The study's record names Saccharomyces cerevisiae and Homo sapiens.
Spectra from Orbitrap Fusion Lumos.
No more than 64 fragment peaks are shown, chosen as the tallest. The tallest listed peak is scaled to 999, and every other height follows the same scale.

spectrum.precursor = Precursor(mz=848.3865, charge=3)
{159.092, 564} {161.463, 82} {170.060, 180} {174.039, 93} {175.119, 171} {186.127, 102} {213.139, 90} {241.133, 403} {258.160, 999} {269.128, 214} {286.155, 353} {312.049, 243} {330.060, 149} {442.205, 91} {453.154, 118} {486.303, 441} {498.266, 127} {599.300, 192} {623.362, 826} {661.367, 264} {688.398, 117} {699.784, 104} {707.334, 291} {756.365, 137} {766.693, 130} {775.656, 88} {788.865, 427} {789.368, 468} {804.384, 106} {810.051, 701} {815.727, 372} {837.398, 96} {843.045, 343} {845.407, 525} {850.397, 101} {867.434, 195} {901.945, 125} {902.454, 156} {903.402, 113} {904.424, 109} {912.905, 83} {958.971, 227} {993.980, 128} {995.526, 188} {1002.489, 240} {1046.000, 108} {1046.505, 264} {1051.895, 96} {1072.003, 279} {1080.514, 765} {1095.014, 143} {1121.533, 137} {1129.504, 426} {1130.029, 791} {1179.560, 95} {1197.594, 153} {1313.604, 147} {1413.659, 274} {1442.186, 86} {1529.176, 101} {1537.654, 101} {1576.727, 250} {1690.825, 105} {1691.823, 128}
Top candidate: WVS[Phospho]SSNILYTDSDKEDHPTLR
Conf.: likely
Other candidates: WVSS[Phospho]SNILYTDSDKEDHPTLR [unlikely]
Neutral mass: 2542.138 Da
Peak labels, taking the likeliest candidate:
- y1, 175.12
- y4, 486.30
- y5, 623.36
- y7, 867.43
- y8, 995.53
- y8++, 498.27
- y10, 1197.59
- y10++, 599.30
- y12, 1413.66
- y12++, 707.33
- y13, 1576.73
- y13++, 788.87
- y14++, 845.41
- y15++, 901.95
- y16++, 958.97
- y17++, 1002.49
- y18++, 1046.00
- y19++, 1129.50
- b2, 286.16
- b3, 453.15
- y3-H2O++, 186.13
- y7-NH3, 850.40
- y17-NH3++, 993.98
- y19-H3PO4++, 1080.51
- b4-H3PO4, 442.21
- b7-H3PO4, 756.37
- a2, 258.16
- precursor-H3PO4+++, 815.73
- imm. W, 159.09
- y13++ iso1, 789.37
- y15++ iso1, 902.45
- y18++ iso1, 1046.51